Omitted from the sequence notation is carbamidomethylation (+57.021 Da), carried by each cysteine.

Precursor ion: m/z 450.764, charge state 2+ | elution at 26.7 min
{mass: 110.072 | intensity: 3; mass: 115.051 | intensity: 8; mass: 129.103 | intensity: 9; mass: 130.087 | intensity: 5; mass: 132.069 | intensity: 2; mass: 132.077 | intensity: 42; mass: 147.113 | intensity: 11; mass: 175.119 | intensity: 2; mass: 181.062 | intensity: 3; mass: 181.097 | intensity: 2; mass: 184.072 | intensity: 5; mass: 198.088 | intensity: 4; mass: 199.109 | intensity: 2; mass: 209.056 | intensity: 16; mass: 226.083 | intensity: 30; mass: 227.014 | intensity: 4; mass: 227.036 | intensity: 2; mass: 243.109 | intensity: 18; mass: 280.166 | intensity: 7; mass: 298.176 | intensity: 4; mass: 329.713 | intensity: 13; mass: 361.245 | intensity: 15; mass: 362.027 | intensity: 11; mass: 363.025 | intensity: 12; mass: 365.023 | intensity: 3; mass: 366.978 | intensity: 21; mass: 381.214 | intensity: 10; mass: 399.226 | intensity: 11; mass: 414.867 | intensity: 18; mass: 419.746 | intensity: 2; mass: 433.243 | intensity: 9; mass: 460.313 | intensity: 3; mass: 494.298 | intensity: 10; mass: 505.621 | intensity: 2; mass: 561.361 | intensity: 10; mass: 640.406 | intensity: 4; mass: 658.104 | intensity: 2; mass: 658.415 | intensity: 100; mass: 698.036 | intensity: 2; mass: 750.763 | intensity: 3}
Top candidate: NQPTVTIK
Assignment confidence: 0.99
Mods: none
Elemental formula: C39H69N11O13
Protein match: Endoplasmic reticulum chaperone BiP (HSPA5, P11021)
Organism: Homo sapiens
Observed mass: 899.513 Da
Peak annotations:
{mass: 110.072 | intensity: 3 | ann: none; mass: 115.051 | intensity: 8 | ann: none; mass: 129.103 | intensity: 9 | ann: y(1)-H2O; mass: 130.087 | intensity: 5 | ann: y(1)-NH3; mass: 132.069 | intensity: 2 | ann: none; mass: 132.077 | intensity: 42 | ann: none; mass: 147.113 | intensity: 11 | ann: y(1); mass: 175.119 | intensity: 2 | ann: none; mass: 181.062 | intensity: 3 | ann: none; mass: 181.097 | intensity: 2 | ann: int(PT-H2O); mass: 184.072 | intensity: 5 | ann: none; mass: 198.088 | intensity: 4 | ann: none; mass: 199.109 | intensity: 2 | ann: int(PT); mass: 209.056 | intensity: 16 | ann: none; mass: 226.083 | intensity: 30 | ann: b(2)-NH3; mass: 227.014 | intensity: 4 | ann: none; mass: 227.036 | intensity: 2 | ann: none; mass: 243.109 | intensity: 18 | ann: b(2); mass: 280.166 | intensity: 7 | ann: int(PTV-H2O); mass: 298.176 | intensity: 4 | ann: int(PTV); mass: 329.713 | intensity: 13 | ann: y(6)++; mass: 361.245 | intensity: 15 | ann: y(3); mass: 362.027 | intensity: 11 | ann: none; mass: 363.025 | intensity: 12 | ann: none; mass: 365.023 | intensity: 3 | ann: none; mass: 366.978 | intensity: 21 | ann: none; mass: 381.214 | intensity: 10 | ann: none; mass: 399.226 | intensity: 11 | ann: int(PTVT); mass: 414.867 | intensity: 18 | ann: none; mass: 419.746 | intensity: 2 | ann: none; mass: 433.243 | intensity: 9 | ann: none; mass: 460.313 | intensity: 3 | ann: y(4); mass: 494.298 | intensity: 10 | ann: none; mass: 505.621 | intensity: 2 | ann: none; mass: 561.361 | intensity: 10 | ann: y(5); mass: 640.406 | intensity: 4 | ann: y(6)-H2O; mass: 658.104 | intensity: 2 | ann: none; mass: 658.415 | intensity: 100 | ann: y(6); mass: 698.036 | intensity: 2 | ann: none; mass: 750.763 | intensity: 3 | ann: none}

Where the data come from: The biological material was derived from Homo sapiens. Fragmentation by HCD.